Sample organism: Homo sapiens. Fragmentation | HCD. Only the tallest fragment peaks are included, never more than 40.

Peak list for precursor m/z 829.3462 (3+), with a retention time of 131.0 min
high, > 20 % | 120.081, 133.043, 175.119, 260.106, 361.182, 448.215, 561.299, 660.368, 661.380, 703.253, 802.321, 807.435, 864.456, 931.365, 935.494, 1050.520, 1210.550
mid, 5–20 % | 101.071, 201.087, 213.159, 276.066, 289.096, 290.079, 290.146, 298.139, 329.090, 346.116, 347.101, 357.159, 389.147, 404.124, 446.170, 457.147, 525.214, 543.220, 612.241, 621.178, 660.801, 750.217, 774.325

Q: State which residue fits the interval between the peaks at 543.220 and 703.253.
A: The difference is 160.033, which corresponds to cysteine (C) with carbamidomethylation, residue mass 160.031.

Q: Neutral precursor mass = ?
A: In daltons, 2485.017, from (m/z − 1.00728) × 3.

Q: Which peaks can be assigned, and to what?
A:
  175.119 y1
  290.146 y2
  361.182 y3
  448.215 y4
  561.299 y5
  660.368 y6
  807.435 y7
  864.456 y8
  935.494 y9
  1050.520 y10
  1210.550 y11
  260.106 b2
  389.147 b3
  446.170 b4
  543.220 b5
  703.253 b6
  802.321 b7
  931.365 b8
  660.801 y12-H2O²⁺
  525.214 b5-H2O
  774.325 a7
  213.159 VL internal
  276.066 C(cam)D internal
  289.096 C(cam)Q internal
  290.079 C(cam)E internal
  329.090 C(cam)EG-H2O internal
  346.116 GC(cam)Q internal
  347.101 C(cam)EG internal
  357.159 PC(cam)V internal
  404.124 QC(cam)D internal
  101.071 imm. Q
  120.081 imm. F
  133.043 imm. C(cam)

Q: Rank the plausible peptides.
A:
1. VC(cam)EGPC(cam)VEGC(cam)QC(cam)DAGFVLSADR, probability 99%

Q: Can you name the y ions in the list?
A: y1, y2, y3, y4, y5, y6, y7, y8, y9, y10 and y11.

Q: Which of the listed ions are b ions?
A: b2, b3, b4, b5, b6, b7 and b8.